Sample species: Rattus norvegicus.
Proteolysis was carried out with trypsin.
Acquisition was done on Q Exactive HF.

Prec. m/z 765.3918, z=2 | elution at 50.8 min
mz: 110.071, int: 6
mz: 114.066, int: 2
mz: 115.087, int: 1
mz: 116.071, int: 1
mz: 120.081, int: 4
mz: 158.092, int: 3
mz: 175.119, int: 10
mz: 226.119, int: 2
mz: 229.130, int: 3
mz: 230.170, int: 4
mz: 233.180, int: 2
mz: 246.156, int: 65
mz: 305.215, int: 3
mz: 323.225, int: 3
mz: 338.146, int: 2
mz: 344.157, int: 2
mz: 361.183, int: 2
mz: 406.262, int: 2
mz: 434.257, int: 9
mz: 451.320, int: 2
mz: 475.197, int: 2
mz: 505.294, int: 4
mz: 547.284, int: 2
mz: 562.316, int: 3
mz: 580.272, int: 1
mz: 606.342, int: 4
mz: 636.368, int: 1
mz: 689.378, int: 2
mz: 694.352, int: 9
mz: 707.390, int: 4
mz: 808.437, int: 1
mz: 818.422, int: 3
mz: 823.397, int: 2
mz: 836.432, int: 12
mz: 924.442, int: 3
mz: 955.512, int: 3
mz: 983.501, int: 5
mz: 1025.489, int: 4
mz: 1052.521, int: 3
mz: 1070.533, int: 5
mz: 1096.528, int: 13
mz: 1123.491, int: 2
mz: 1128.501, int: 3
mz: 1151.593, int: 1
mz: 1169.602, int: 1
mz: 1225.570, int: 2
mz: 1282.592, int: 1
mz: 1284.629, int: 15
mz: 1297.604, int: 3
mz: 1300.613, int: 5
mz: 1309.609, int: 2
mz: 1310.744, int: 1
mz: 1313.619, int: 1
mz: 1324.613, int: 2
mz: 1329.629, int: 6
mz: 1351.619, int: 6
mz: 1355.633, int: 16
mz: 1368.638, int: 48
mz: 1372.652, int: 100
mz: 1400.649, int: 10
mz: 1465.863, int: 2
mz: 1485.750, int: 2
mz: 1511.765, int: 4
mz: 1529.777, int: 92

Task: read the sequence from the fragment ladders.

The 2+ precursor at m/z 765.3918 corresponds to a neutral mass of 1528.769 Da.

y ions read from the C-terminal end; the starting point is water plus a proton (19.018):
y1 175.119: +156.101 = R
y2 246.156: +71.037 = A
y3 361.183: +115.027 = D
y5 547.284: +186.101 = a gap that could be S + V
y6 694.352: +147.068 = F
y7 823.397: +129.045 = E
y8 924.442: +101.045 = T
y9 1025.489: +101.047 = T
y10 1096.528: +71.039 = A
Beyond the last y ion, up to the whole peptide (MH+): 433.25 = E with the terminal +304.21

With a proton (1.007) as the starting point, the b ladder from the N-terminus reads:
b1 434.257: +433.250 = E with the terminal +304.21
b2 505.294: +71.037 = A
b3 606.342: +101.048 = T
b4 707.390: +101.048 = T
b5 836.432: +129.042 = E
b6 983.501: +147.069 = F
b7 1070.533: +87.032 = S
b8 1169.602: +99.069 = V
b9 1284.629: +115.027 = D
How far from the last b ion to MH+ minus water? 227.14 = a gap that could be A + R, or L/I + N, or Q + V

The match is (tmtpro)-EATTEFSVDAR (calculated mass 1528.769 Da).

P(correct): 99%
Peak identities: 1529.777 (parent+); 246.156 (y2+); 1284.629 (b9+); 1096.528 (y10+); 836.432 (b5+); 175.119 (y1+); 694.352 (y6+); 434.257 (b1+); 983.501 (b6+); 1070.533 (b7+); 1025.489 (y9+); 120.081 (Imm-F); 505.294 (b2+); 606.342 (b3+); 707.390 (b4+); 1052.521 (b7-H2O+); 924.442 (y8+); 305.215 (whole tag); 229.130 (y2-NH3+); 158.092 (y1-NH3+); 818.422 (b5-H2O+); 955.512 (a6+); 344.157 (y3-NH3+); 406.262 (a1+); 547.284 (y5+); 361.183 (y3+); 823.397 (y7+); 689.378 (b4-H2O+); 1151.593 (b8-H2O+); 808.437 (a5+); 1169.602 (b8+)